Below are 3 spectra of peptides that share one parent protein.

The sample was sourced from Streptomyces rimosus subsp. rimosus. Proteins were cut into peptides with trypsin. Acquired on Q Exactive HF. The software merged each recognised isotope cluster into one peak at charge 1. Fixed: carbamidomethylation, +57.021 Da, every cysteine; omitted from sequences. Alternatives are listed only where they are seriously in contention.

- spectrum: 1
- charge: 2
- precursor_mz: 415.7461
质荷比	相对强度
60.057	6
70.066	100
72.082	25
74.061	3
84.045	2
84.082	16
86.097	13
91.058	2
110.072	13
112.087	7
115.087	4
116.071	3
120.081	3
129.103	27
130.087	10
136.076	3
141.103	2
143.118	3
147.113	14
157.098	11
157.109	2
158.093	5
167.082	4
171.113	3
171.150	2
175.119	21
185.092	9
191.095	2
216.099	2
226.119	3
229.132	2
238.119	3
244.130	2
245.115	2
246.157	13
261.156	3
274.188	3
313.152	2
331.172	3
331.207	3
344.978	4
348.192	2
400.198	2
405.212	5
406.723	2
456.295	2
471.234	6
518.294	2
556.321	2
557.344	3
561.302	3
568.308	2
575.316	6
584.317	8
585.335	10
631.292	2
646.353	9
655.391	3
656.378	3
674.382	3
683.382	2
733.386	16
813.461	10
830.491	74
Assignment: RLVSEAR (95%)
Labelled peaks: 72.082 is immonium V, 84.045 is immonium E-H2O, 86.097 is immonium L/I, 112.087 is immonium R-NH3, 157.109 is y1-H2O, 158.093 is y1-NH3, 175.119 is y1, 229.132 is y2-NH3, 246.157 is y2, 456.295 is b4, 557.344 is a5, 561.302 is y5, 568.308 is b5-NH3, 585.335 is b5, 656.378 is b6, 674.382 is y6, 830.491 is p

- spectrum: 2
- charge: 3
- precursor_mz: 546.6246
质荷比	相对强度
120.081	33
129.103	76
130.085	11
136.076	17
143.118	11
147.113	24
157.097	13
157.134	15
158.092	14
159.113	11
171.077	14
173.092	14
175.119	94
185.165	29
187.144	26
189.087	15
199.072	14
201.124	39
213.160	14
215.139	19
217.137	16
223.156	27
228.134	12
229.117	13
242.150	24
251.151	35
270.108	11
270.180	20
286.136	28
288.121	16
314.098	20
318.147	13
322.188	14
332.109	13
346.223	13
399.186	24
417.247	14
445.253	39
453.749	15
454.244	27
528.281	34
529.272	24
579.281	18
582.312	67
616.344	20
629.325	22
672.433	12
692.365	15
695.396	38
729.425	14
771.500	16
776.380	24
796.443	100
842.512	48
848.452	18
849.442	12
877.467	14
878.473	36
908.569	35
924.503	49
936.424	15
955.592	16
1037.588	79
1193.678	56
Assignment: ESDIGVLQTLHAQAR (99%)
Labelled peaks: 158.092 is y1-NH3, 175.119 is y1, 189.087 is a2, 199.072 is b2-H2O, 270.180 is internal-IGV, 314.098 is b3-H2O, 322.188 is internal-LHA, 332.109 is b3, 445.253 is y4, 453.749 is y8-H2O^2, 454.244 is y8-NH3^2, 582.312 is y5, 695.396 is y6, 796.443 is y7, 924.503 is y8, 1037.588 is y9, 1193.678 is y11

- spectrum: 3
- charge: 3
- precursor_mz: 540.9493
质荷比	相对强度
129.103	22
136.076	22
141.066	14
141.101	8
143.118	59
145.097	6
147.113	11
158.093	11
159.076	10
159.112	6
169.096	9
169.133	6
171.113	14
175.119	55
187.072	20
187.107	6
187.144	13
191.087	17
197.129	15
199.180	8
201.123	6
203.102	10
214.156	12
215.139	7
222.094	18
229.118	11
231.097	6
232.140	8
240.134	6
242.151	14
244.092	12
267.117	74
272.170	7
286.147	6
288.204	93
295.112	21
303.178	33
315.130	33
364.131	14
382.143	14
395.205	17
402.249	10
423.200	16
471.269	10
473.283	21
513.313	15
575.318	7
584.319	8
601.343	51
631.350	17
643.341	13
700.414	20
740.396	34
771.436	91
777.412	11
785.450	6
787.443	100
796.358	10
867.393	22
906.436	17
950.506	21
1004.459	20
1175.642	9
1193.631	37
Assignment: ADQLPSTHPVTADIR (99%)
Labelled peaks: 158.093 is y1-NH3, 159.076 is a2, 175.119 is y1, 187.072 is b2, 288.204 is y2, 315.130 is b3, 423.200 is internal-PSTH, 575.318 is y5, 771.436 is y7, 1193.631 is y11

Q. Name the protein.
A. Aminopeptidase N (pepN6, A0ABY3Z650).

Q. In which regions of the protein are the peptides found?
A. ADQLPSTHPVTADIR (365-379), ESDIGVLQTLHAQAR (604-618), RLVSEAR (836-842).

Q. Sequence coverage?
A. 37 of 860 amino acid residues (4%).